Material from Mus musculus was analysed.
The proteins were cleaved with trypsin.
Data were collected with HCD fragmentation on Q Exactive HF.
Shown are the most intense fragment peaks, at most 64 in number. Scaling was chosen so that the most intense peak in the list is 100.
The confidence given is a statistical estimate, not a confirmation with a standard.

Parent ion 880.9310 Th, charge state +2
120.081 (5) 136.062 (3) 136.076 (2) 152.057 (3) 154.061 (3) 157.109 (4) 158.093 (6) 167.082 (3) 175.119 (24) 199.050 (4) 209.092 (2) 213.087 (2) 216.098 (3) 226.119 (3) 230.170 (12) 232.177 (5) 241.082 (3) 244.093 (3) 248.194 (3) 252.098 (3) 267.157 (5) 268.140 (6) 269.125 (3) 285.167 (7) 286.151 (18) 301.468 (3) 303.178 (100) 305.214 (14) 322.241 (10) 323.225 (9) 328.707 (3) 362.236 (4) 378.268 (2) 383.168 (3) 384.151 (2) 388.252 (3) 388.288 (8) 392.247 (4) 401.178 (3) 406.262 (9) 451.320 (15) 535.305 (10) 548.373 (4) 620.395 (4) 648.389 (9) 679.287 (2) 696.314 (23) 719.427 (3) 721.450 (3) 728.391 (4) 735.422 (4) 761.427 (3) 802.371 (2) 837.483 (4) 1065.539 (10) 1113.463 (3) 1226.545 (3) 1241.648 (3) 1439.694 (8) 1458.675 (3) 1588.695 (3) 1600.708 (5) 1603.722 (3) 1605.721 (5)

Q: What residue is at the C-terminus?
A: R (arginine).

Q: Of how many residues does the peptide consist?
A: It contains 12 residues.

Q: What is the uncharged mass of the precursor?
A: In daltons, 1759.847, from (m/z − 1.00728) × 2.

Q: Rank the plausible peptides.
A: {"(tmtpro)-TELSQSDMFDQR": "firm, 99%"}

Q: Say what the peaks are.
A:
120.08  Imm-F
157.11  y1-H2O
158.09  y1-NH3
175.12  y1
216.10  internal SQ
244.09  internal DQ
285.17  y2-H2O
286.15  y2-NH3
303.18  y2
305.21  whole tag
378.27  a1
401.18  y3-NH3
406.26  b1
535.31  b2
620.40  a3
648.39  b3
679.29  y5-NH3
696.31  y5
735.42  b4
1065.54  b7
1113.46  y9
1226.55  y10
1458.68  b10

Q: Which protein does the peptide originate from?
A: Eukaryotic peptide chain release factor subunit 1 (Etf1, Q8BWY3), residues 234 to 245.